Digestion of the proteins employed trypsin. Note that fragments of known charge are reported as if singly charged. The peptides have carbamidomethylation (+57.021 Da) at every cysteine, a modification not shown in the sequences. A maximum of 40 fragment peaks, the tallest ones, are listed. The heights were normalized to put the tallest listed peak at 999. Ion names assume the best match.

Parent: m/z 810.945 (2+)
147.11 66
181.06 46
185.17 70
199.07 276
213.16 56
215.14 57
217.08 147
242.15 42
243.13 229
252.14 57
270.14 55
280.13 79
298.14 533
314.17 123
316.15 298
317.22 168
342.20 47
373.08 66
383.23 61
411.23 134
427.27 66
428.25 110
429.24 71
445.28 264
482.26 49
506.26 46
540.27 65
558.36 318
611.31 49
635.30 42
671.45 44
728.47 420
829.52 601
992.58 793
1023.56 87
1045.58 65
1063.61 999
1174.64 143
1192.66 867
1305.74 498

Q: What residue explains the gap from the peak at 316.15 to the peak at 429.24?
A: Taking the difference yields 113.09, in agreement with leucine or isoleucine (L/I), residue mass 113.08.

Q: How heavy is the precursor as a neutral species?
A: Neutral mass: 1619.875 Da; formula: (m/z − 1.00728) × 2.

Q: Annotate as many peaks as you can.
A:
m/z 147.11: y1+
m/z 185.17: int. VL-CO
m/z 199.07: b2-H2O+
m/z 213.16: int. VL
m/z 215.14: int. LE-CO
m/z 217.08: b2+
m/z 242.15: int. IQ
m/z 243.13: int. LE
m/z 298.14: b3-H2O+
m/z 314.17: int. LEA
m/z 316.15: b3+
m/z 317.22: y3+
m/z 342.20: int. VLE
m/z 411.23: b4-H2O+
m/z 427.27: y4-H2O+
m/z 428.25: y4-NH3+
m/z 429.24: b4+
m/z 445.28: y4+
m/z 540.27: b5-H2O+
m/z 558.36: y5+
m/z 611.31: b6-H2O+
m/z 671.45: y6+
m/z 728.47: y7+
m/z 829.52: y8+
m/z 992.58: y9+
m/z 1063.61: y10+
m/z 1174.64: y11-H2O+
m/z 1192.66: y11+
m/z 1305.74: y12+

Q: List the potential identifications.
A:
- ESVLEAYTGIIQGLK, confident